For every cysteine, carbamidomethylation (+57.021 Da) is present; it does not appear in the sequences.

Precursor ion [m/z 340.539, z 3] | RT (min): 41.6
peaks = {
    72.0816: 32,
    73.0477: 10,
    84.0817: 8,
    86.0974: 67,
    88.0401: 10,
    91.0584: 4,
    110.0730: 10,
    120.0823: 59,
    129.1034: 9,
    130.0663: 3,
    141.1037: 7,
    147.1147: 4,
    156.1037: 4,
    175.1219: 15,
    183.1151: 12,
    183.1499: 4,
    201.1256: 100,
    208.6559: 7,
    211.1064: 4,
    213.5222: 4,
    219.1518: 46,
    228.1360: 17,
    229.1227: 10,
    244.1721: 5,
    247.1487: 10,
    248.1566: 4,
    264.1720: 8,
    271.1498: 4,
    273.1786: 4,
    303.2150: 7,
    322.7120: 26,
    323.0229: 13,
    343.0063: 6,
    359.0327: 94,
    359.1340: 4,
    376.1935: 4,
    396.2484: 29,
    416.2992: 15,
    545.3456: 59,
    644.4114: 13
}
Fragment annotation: y1 +R = 175.1219 | y2 +K = 303.2150 | y3 +L = 416.2992 | y3²⁺ = 208.6559 | y4 +E = 545.3456 | y4²⁺ = 273.1786 | y5 +V = 644.4114 | y5²⁺ = 322.7120 | y6²⁺ +F = 396.2484 | b2 +DL = 229.1227 | b3 +F = 376.1935 | y4-H2O²⁺ = 264.1720 | b2-H2O = 211.1064 | a1 = 88.0401 | a2 = 201.1256 | int FV-CO = 219.1518 | int FV = 247.1487 | Imm-V = 72.0816 | Imm-K-NH3 = 84.0817 | Imm-L/I = 86.0974 | Imm-F = 120.0823
Suggested sequence: DLFVELKR
Estimated confidence: almost certain
Mods: none
Chemical formula: C47H78N12O13
Monoisotopic mass: 1018.5811 Da
Matched intensity: 71%
Bonds covered: 6 of 7
From protein: Glypican-4 (GPC4, O75487)
Position in protein: 141-148
Measured neutral mass: 1018.595 Da
Order not fixed by the main ion series: D1-L2

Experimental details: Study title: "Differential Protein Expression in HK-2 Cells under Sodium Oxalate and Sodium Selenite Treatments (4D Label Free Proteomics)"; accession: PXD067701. The sample was taken from Homo sapiens. Conditions of this sample: strain: HK-2; material: cells. Proteolysis was carried out with trypsin. Tandem mass spectra were obtained on Q Exactive by means of HCD fragmentation.